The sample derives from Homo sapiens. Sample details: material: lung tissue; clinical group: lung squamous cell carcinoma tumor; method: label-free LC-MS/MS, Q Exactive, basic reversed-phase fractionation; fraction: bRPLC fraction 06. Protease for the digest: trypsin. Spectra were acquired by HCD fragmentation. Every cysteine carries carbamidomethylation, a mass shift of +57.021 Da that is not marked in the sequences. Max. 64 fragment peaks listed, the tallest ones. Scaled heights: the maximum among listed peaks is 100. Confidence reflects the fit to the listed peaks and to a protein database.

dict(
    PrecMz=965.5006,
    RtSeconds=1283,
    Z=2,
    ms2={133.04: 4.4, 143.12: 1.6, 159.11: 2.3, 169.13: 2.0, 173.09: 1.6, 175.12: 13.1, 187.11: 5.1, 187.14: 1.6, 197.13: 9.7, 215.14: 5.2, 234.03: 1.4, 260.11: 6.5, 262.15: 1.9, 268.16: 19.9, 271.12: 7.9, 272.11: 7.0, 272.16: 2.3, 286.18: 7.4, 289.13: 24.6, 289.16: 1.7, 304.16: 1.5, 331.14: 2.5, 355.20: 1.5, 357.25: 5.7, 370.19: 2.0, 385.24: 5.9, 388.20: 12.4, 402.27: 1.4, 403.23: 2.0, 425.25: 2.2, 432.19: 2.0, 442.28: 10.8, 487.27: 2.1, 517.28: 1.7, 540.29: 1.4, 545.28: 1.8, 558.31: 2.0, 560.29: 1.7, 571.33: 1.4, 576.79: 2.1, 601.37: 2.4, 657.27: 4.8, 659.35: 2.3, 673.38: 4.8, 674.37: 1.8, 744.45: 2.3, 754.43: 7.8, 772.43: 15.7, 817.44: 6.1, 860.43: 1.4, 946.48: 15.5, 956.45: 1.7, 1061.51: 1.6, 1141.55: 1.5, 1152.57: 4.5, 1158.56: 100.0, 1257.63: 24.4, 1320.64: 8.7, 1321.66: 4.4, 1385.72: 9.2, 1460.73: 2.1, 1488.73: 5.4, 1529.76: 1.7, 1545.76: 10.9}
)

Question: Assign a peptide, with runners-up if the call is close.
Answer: ITAVCKVPDESEVVVER [99%]

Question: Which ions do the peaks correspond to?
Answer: 133.04 [C(cam) immonium]; 173.09 [internal TA]; 175.12 [y1]; 187.14 [a2]; 197.13 [b2-18]; 215.14 [b2]; 260.11 [internal VC]; 268.16 [b3-18]; 272.16 [internal TAV]; 286.18 [b3]; 289.13 [internal CK]; 304.16 [y2]; 331.14 [internal AVC]; 357.25 [a4]; 385.24 [b4]; 388.20 [internal VCK]; 403.23 [y3]; 432.19 [internal TAVC]; 487.27 [internal VCKV]; 517.28 [a5]; 545.28 [b5]; 601.37 [y5]; 657.27 [internal PDESEV]; 673.38 [b6]; 744.45 [a7]; 754.43 [b7-18]; 772.43 [b7]; 817.44 [y7]; 946.48 [y8]; 1061.51 [y9]; 1141.55 [y10-17]; 1158.56 [y10]; 1257.63 [y11]; 1385.72 [y12]; 1545.76 [y13]

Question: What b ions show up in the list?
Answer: b2, b3, b4, b5, b6 and b7.

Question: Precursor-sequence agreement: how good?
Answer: A theoretical m/z of 965.5011 puts the error at -0.6 ppm.

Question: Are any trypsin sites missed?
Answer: The missed-cleavage count is 1, with no cut after K6.